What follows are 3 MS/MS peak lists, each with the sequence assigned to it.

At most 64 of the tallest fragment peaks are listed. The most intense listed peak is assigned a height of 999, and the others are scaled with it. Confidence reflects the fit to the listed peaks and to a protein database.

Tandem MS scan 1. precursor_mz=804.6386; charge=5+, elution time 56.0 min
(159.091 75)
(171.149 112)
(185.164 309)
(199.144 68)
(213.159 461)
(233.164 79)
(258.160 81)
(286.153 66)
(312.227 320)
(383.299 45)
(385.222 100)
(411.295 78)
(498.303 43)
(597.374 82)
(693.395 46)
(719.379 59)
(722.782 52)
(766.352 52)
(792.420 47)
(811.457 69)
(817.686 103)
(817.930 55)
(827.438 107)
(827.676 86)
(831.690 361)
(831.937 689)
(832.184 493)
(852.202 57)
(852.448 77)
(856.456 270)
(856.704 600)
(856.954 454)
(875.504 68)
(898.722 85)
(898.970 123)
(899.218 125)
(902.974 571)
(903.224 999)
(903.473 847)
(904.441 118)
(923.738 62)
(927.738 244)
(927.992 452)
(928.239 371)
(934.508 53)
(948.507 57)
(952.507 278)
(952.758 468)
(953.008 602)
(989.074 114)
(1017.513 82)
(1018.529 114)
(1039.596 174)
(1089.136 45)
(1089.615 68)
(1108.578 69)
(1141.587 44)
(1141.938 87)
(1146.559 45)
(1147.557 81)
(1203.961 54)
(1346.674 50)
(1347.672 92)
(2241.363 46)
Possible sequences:
#1 IVVVWVGTNNHGHTAEQVTGGIKAIVQLVNERQPQAR 90%
Protein's organism: Homo sapiens
Peak identities:
(159.091 75) imm W
(171.149 112) ?
(185.164 309) a2+
(199.144 68) ?
(213.159 461) b2+
(233.164 79) ?
(258.160 81) ?
(286.153 66) ?
(312.227 320) b3+
(383.299 45) a4+
(385.222 100) ?
(411.295 78) b4+
(498.303 43) ?
(597.374 82) b5+
(693.395 46) y19+++
(719.379 59) ?
(722.782 52) ?
(766.352 52) ?
(792.420 47) ?
(811.457 69) y14++
(817.686 103) ?
(817.930 55) ?
(827.438 107) ?
(827.676 86) ?
(831.690 361) ?
(831.937 689) ?
(832.184 493) ?
(852.202 57) ?
(852.448 77) ?
(856.456 270) ?
(856.704 600) ?
(856.954 454) ?
(875.504 68) y15++
(898.722 85) ?
(898.970 123) ?
(899.218 125) ?
(902.974 571) ?
(903.224 999) ?
(903.473 847) ?
(904.441 118) ?
(923.738 62) ?
(927.738 244) ?
(927.992 452) ?
(928.239 371) ?
(934.508 53) ?
(948.507 57) ?
(952.507 278) ?
(952.758 468) ?
(953.008 602) ?
(989.074 114) y18++
(1017.513 82) ?
(1018.529 114) ?
(1039.596 174) y19++
(1089.136 45) ?
(1089.615 68) ?
(1108.578 69) y31+++
(1141.587 44) ?
(1141.938 87) ?
(1146.559 45) ?
(1147.557 81) ?
(1203.961 54) ?
(1346.674 50) ?
(1347.672 92) ?
(2241.363 46) ?

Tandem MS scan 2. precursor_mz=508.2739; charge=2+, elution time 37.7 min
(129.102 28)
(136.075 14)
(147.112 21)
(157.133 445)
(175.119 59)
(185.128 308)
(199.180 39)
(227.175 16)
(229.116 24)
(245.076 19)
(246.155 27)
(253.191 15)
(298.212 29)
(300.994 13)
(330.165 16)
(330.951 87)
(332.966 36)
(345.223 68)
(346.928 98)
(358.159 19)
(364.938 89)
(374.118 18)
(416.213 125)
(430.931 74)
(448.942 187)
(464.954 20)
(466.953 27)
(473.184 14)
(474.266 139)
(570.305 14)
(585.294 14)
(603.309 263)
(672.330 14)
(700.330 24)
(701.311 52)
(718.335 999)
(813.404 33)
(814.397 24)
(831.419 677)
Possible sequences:
#1 ALLN(deam)EEVAR 99%
Protein's organism: Homo sapiens
Peak identities:
(129.102 28) ?
(136.075 14) ?
(147.112 21) ?
(157.133 445) a2+
(175.119 59) y1+
(185.128 308) b2+
(199.180 39) int(LL-CO)
(227.175 16) int(LL)
(229.116 24) int(LN(deam))
(245.076 19) int(N(deam)E)
(246.155 27) y2+
(253.191 15) ?
(298.212 29) b3+
(300.994 13) ?
(330.165 16) ?
(330.951 87) ?
(332.966 36) ?
(345.223 68) y3+
(346.928 98) ?
(358.159 19) int(LN(deam)E)
(364.938 89) ?
(374.118 18) int(N(deam)EE)
(416.213 125) y7++
(430.931 74) ?
(448.942 187) ?
(464.954 20) ?
(466.953 27) ?
(473.184 14) int(N(deam)EEV)
(474.266 139) y4+
(570.305 14) ?
(585.294 14) y5-H2O+
(603.309 263) y5+
(672.330 14) ?
(700.330 24) y6-H2O+
(701.311 52) y6-NH3+
(718.335 999) y6+
(813.404 33) y7-H2O+
(814.397 24) y7-NH3+
(831.419 677) y7+

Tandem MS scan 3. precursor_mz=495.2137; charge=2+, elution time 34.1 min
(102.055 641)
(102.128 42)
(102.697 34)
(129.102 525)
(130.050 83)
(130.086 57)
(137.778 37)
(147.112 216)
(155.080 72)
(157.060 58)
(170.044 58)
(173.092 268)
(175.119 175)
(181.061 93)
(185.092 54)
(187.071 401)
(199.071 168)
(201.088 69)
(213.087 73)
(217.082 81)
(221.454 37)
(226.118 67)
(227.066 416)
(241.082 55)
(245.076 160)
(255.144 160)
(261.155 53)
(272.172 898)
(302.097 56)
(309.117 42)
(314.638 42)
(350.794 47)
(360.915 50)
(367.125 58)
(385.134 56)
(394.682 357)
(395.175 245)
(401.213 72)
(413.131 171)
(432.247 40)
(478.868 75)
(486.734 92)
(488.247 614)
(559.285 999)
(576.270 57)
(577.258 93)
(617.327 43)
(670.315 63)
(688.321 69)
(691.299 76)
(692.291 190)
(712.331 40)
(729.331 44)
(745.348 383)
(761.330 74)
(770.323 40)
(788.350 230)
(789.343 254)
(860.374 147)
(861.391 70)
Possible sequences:
#1 EDGEASEPR 99%
Protein's organism: Homo sapiens
Peak identities:
(102.055 641) a1+
(102.128 42) ?
(102.697 34) ?
(129.102 525) ?
(130.050 83) ?
(130.086 57) ?
(137.778 37) ?
(147.112 216) ?
(155.080 72) ?
(157.060 58) ?
(170.044 58) ?
(173.092 268) int(EA-CO)
(175.119 175) y1+
(181.061 93) ?
(185.092 54) ?
(187.071 401) int(GE)
(199.071 168) ?
(201.088 69) int(EA)
(213.087 73) ?
(217.082 81) a2+
(221.454 37) ?
(226.118 67) ?
(227.066 416) b2-H2O+
(241.082 55) ?
(245.076 160) b2+
(255.144 160) y2-NH3+
(261.155 53) ?
(272.172 898) y2+
(302.097 56) b3+
(309.117 42) ?
(314.638 42) ?
(350.794 47) ?
(360.915 50) ?
(367.125 58) ?
(385.134 56) ?
(394.682 357) ?
(395.175 245) ?
(401.213 72) y3+
(413.131 171) b4-H2O+
(432.247 40) ?
(478.868 75) ?
(486.734 92) ?
(488.247 614) y4+
(559.285 999) y5+
(576.270 57) ?
(577.258 93) ?
(617.327 43) ?
(670.315 63) y6-H2O+
(688.321 69) y6+
(691.299 76) ?
(692.291 190) ?
(712.331 40) ?
(729.331 44) ?
(745.348 383) y7+
(761.330 74) ?
(770.323 40) ?
(788.350 230) ?
(789.343 254) ?
(860.374 147) y8+
(861.391 70) ?

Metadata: Sample origin: Homo sapiens. Proteins were proteolysed with trypsin. For these spectra the fragmentation method was HCD.